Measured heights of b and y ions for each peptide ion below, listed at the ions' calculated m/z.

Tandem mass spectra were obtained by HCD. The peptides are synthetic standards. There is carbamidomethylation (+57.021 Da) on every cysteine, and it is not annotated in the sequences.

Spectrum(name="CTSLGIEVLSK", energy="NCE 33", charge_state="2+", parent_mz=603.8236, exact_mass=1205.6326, mz=np.array([745.445, 945.562, 262.086, 234.145, 347.229, 349.118, 575.340, 858.529, 446.297, 688.424, 147.113, 1046.609, 519.223, 462.202, 761.350, 429.768, 632.307]), RelativeIntensity=np.array([100, 76, 67, 44, 38, 30, 30, 29, 26, 15, 14, 13, 3, 2, 2, 1, 1]), ann=["y7", "y9", "b2", "y2", "y3", "b3", "y5", "y8", "y4", "y6", "y1", "y10", "b5", "b4", "b7", "y8++", "b6"])

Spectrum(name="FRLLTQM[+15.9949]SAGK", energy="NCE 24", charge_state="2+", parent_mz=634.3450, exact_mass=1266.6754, mz=np.array([204.134, 1064.556, 1121.577, 530.345, 993.519, 147.113, 964.513, 275.171, 738.345, 362.203, 906.487, 631.393, 759.451, 304.177, 509.239, 561.292, 637.297, 497.263, 851.429]), RelativeIntensity=np.array([100, 95, 66, 41, 41, 40, 39, 38, 36, 31, 31, 30, 28, 25, 20, 16, 15, 9, 9]), ann=["y2", "b9", "b10", "b4", "b8", "y1", "y9", "y3", "y7", "y4", "b7", "b5", "b6", "b2", "y5", "b10++", "y6", "b8++", "y8"])

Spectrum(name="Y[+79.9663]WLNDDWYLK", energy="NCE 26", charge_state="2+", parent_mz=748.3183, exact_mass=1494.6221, mz=np.array([1066.520, 430.116, 953.436, 260.197, 423.260, 839.393, 543.200, 147.113, 626.803]), RelativeIntensity=np.array([100, 82, 76, 17, 17, 16, 10, 8, 6]), ann=["y8", "b2", "y7", "y2", "y3", "y6", "b3", "y1", "y9++"])

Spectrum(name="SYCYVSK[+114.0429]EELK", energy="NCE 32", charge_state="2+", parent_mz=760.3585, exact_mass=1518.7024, mz=np.array([847.452, 946.520, 1109.584, 760.420, 411.133, 1269.614, 251.103, 518.282, 147.113, 260.197, 574.197, 635.311, 389.239]), RelativeIntensity=np.array([100, 70, 63, 52, 42, 34, 19, 15, 11, 10, 9, 9, 6]), ann=["y6", "y7", "y8", "y5", "b3", "y9", "b2", "y4", "y1", "y2", "b4", "y9++", "y3"])

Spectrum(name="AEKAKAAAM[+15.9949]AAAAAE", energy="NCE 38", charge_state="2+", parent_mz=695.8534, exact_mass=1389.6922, mz=np.array([480.253, 515.771, 148.060, 219.098, 201.087, 741.425, 551.290, 670.388, 400.219, 444.734, 599.351, 888.461, 959.498, 329.182, 528.314, 1030.535, 1101.572, 371.216, 586.808, 622.327, 1172.609]), RelativeIntensity=np.array([100, 97, 73, 69, 51, 41, 38, 35, 34, 28, 21, 15, 15, 13, 13, 13, 9, 8, 6, 3, 3]), ann=["b10++", "b11++", "y1", "y2", "b2", "b8", "b12++", "b7", "b4", "b9++", "b6", "b9", "b10", "b3", "b5", "b11", "b12", "b8++", "b13++", "b14++", "b13"])

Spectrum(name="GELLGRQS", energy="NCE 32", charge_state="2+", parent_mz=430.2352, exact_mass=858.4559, mz=np.array([447.231, 560.315, 673.399, 187.071, 300.155, 234.108, 390.210]), RelativeIntensity=np.array([100, 87, 44, 41, 17, 3, 3]), ann=["y4", "y5", "y6", "b2", "b3", "y2", "y3"])

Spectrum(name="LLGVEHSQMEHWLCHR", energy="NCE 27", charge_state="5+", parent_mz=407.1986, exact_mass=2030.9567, mz=np.array([602.603, 692.306, 585.293, 550.573, 771.372, 507.559, 472.209, 454.719, 227.175, 175.119, 760.835, 584.761, 386.190, 583.596, 312.178, 825.357, 908.431, 519.240, 648.790, 1037.473, 303.482, 461.873]), RelativeIntensity=np.array([100, 64, 53, 47, 45, 44, 34, 28, 23, 20, 19, 18, 16, 16, 14, 14, 9, 8, 7, 3, 1, 1]), ann=["y14+++", "y10++", "y4", "y12+++", "y5", "y11+++", "y3", "y6++", "b2", "y1", "y11++", "y8++", "y5++", "y13+++", "y2", "y12++", "y6", "y7++", "y9++", "y7", "y6+++", "y10+++"])

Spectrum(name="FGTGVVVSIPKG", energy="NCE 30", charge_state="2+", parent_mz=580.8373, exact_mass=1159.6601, mz=np.array([301.187, 699.440, 600.372, 501.303, 855.530, 205.097, 1013.599, 956.578, 204.134, 306.145, 414.271, 462.235, 798.508, 363.166, 561.303, 660.372, 478.792, 747.404]), RelativeIntensity=np.array([100, 48, 28, 22, 21, 20, 14, 11, 9, 9, 8, 8, 8, 7, 5, 3, 1, 1]), ann=["y3", "y7", "y6", "y5", "y9", "b2", "y11", "y10", "y2", "b3", "y4", "b5", "y8", "b4", "b6", "b7", "y10++", "b8"])

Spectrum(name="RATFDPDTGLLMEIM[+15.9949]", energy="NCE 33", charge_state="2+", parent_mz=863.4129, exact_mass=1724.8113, mz=np.array([166.053, 591.289, 279.137, 1074.521, 1187.605, 961.437, 1447.689, 537.764, 803.368, 1318.646, 594.306, 481.222, 539.220, 904.416, 1560.773, 408.180, 476.262, 652.304, 659.827]), RelativeIntensity=np.array([100, 90, 71, 53, 41, 30, 30, 18, 17, 15, 11, 9, 7, 4, 4, 3, 3, 3, 3]), ann=["y1", "b5", "y2", "b10", "b11", "b9", "b13", "b10++", "b7", "b12", "b11++", "b9++", "y4", "b8", "b14", "y3", "b4", "y5", "b12++"])

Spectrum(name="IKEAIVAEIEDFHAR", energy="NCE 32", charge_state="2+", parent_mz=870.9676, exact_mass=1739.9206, mz=np.array([1087.517, 1186.585, 1016.480, 1499.749, 530.283, 442.266, 887.437, 175.119, 1299.669, 1370.706, 242.186, 774.353, 371.229, 555.350, 645.310, 654.419, 814.426, 383.215, 854.498, 246.156, 725.456, 1211.652, 967.582, 593.796, 750.378]), RelativeIntensity=np.array([100, 97, 39, 37, 36, 33, 32, 29, 29, 26, 22, 19, 18, 16, 14, 12, 9, 7, 7, 5, 5, 5, 3, 2, 2]), ann=["y9", "y10", "y8", "y13", "y4", "b4", "y7", "y1", "y11", "y12", "b2", "y6", "b3", "b5", "y5", "b6", "y14++", "y3", "b8", "y2", "b7", "b11", "b9", "y10++", "y13++"])

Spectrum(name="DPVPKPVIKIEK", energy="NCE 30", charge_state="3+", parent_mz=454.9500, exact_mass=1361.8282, mz=np.array([826.540, 526.347, 213.087, 413.773, 575.882, 312.155, 517.334, 477.821, 389.239, 630.419, 147.113, 624.408, 729.487, 733.424, 954.635, 276.155]), RelativeIntensity=np.array([100, 78, 32, 25, 21, 19, 17, 13, 8, 8, 7, 7, 4, 4, 4, 3]), ann=["y7", "y9++", "b2", "y7++", "y10++", "b3", "y4", "y8++", "y3", "y5", "y1", "y11++", "y6", "b7", "y8", "y2"])

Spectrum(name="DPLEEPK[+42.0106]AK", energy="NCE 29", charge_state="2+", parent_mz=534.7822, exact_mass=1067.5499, mz=np.array([743.393, 485.308, 856.477, 477.269, 614.351, 213.087, 326.171, 455.214, 584.256, 147.113, 218.150, 388.255, 428.742, 851.415, 922.452]), RelativeIntensity=np.array([100, 81, 51, 48, 48, 44, 31, 23, 12, 6, 6, 4, 4, 2, 2]), ann=["y6", "y4", "y7", "y8++", "y5", "b2", "b3", "b4", "b5", "y1", "y2", "y3", "y7++", "b7", "b8"])